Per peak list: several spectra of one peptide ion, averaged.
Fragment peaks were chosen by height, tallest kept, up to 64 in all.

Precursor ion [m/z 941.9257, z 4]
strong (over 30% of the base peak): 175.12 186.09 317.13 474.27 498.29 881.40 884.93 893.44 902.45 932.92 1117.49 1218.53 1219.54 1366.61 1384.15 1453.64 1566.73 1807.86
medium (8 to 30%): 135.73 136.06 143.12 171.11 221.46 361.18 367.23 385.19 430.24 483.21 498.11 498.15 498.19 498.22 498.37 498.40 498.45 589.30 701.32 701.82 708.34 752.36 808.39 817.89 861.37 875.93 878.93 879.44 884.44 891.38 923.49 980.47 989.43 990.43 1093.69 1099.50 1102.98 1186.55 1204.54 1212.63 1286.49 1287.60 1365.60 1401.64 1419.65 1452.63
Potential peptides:
1. MAS(ph)PQAGMAALTGT(ph)LAGTRPGVISFTQQNEQEADR - 20%
2. MAS(ph)PQAGMAALT(ph)GTLAGTRPGVISFTQQNEQEADR - 15%
3. MAS(ph)PQAGMAALTGTLAGT(ph)RPGVISFTQQNEQEADR - 15%
The fragments leave the site open.
Assigned peaks for the leading candidate: y1+ 175.12, y3+ 361.18, y7+ 861.37, y8+ 989.43, y9+ 1117.49, y10+ 1218.53, y11+ 1365.60, y12+ 1452.63

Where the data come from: The sample was prepared from Escherichia coli. Fragmentation was carried out by HCD.